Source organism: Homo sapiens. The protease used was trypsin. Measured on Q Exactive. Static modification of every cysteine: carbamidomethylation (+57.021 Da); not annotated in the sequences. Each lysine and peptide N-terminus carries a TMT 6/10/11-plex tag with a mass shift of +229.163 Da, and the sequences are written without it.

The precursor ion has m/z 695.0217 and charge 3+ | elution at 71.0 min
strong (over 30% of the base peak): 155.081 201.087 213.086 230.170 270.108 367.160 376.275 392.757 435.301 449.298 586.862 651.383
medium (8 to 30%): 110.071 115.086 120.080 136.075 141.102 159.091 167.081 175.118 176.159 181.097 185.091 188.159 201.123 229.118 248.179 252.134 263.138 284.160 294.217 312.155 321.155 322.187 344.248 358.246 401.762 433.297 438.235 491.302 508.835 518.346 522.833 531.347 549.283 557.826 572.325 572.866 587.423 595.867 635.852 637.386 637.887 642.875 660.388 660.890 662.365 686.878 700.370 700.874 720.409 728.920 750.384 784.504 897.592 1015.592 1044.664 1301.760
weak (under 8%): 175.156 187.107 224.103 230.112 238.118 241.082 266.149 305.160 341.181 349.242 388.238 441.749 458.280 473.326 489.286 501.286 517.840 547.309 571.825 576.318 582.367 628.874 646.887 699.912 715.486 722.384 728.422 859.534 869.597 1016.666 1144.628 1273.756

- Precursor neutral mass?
  M = (m/z − 1.00728) × 3 = 2082.043 Da.

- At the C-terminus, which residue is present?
  Alanine, i.e. A.

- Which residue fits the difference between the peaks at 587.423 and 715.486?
  With a residue mass of 128.059, glutamine (Q) matches the gap of 128.063.

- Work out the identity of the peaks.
  587.423: b1 +K, 294.217: b1 2+, 715.486: b2 +Q, 358.246: b2 2+, 441.749: b3 2+ +S[Phospho], 571.825: b5 2+ +LF, 635.852: b6 2+ +Q, 700.370: b7 2+ +E, 201.087: y2-H2O, 349.242: b2-H2O 2+, 784.504: b3-H3PO4, 392.757: b3-H3PO4 2+, 897.592: b4-H3PO4, 449.298: b4-H3PO4 2+, 489.286: b4-H2O 2+, 1044.664: b5-H3PO4, 522.833: b5-H3PO4 2+, 586.862: b6-H3PO4 2+, 1301.760: b7-H3PO4, 651.383: b7-H3PO4 2+, 699.912: b8-H3PO4 2+, 728.422: b9-H3PO4 2+, 662.365: parent-H3PO4 3+, 252.134: internal PGP, 270.108: internal GPD, 312.155: internal PDV, 367.160: internal PGPD, 120.080: imm F, 230.170: whole tag, 700.874: b7 2+ 13C, 728.920: b9-H3PO4 2+ 13C

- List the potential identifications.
    KQS[Phospho]LFQEPGPDVEA (prob. 99%)

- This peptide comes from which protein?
  Differentially expressed in FDCP 8 homolog (DEF8, Q6ZN54), residues 499 to 512.

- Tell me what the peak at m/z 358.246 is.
  That peak, m/z 358.246, is b2 2+: the first 2 residues (KQ), charge 2+.

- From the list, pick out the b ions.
  b1, b2, b3, b5, b6 and b7.